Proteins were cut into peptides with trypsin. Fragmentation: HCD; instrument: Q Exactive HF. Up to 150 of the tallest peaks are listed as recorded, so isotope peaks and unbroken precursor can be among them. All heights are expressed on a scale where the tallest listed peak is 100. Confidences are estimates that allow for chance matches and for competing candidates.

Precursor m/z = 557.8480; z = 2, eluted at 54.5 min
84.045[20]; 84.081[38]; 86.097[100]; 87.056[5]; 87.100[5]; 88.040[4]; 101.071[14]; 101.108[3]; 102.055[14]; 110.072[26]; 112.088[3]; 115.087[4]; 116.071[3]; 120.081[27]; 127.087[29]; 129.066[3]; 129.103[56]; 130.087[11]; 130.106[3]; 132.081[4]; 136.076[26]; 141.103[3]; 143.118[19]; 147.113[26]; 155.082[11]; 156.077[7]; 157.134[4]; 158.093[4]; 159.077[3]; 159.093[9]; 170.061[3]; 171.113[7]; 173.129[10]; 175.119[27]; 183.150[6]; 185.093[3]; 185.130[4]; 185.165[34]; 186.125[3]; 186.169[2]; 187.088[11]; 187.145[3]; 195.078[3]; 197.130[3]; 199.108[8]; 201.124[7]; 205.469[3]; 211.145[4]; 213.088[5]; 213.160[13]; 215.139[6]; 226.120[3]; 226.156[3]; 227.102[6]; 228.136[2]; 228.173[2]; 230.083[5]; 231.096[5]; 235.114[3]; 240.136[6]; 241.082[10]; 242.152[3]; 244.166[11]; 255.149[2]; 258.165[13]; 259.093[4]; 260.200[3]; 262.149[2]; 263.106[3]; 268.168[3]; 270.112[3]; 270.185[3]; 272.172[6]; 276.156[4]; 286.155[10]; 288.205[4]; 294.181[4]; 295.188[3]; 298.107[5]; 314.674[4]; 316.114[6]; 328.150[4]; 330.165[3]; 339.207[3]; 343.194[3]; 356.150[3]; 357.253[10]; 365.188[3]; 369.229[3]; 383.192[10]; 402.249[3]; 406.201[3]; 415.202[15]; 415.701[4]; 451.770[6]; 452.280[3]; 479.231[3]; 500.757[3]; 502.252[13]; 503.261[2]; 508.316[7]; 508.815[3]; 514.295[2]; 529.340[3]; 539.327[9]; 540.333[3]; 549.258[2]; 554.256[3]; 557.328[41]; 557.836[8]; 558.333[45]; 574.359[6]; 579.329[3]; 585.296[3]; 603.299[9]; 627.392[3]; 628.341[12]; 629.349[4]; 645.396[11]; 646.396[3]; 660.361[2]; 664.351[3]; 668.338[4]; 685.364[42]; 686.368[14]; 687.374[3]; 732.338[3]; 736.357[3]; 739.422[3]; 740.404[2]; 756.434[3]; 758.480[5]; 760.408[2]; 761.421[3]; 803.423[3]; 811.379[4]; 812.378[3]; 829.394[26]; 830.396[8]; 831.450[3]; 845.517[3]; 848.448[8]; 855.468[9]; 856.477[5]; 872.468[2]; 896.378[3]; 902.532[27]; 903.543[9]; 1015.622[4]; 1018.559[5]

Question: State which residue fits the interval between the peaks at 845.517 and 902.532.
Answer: The residue mass of glycine (G) is 57.021, which matches the gap of 57.015.

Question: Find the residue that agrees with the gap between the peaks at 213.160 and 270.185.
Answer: The observed gap, 57.025, agrees with the residue mass of glycine (G), 57.021.

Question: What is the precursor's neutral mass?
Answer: 1113.681 Da, found by subtracting 1.00728 from the m/z and multiplying the difference by 2.

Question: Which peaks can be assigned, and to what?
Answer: 147.113 y1, 276.156 y2, 574.359 y5, 645.396 y6, 758.480 y7, 845.517 y8, 902.532 y9, 451.770 y9++, 1015.622 y10, 508.316 y10++, 213.160 b2, 270.185 b3, 129.103 y1-H2O, 130.087 y1-NH3, 627.392 y6-H2O, 339.207 b4-H2O, 185.165 a2, 242.152 int IAG, 84.045 imm. E-H2O, 84.081 imm. K-NH3, 86.097 imm. L/I, 101.108 imm. K, 102.055 imm. E, 87.100 imm. L/I iso1, 130.106 y1-H2O iso1, 186.169 a2 iso1, 508.815 y10++ iso1, 646.396 y6 iso1, 903.543 y9 iso1

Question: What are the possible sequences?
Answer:
- VLGSIAGKLEK | confident, 99%

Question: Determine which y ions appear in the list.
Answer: y1, y2, y5, y6, y7, y8, y9 and y10.

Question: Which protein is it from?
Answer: Inositol 1,4,5-trisphosphate-gated calcium channel ITPR1 (ITPR1, Q14643), residues 452 to 462.

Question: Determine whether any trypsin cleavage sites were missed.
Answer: 1 found, after K8.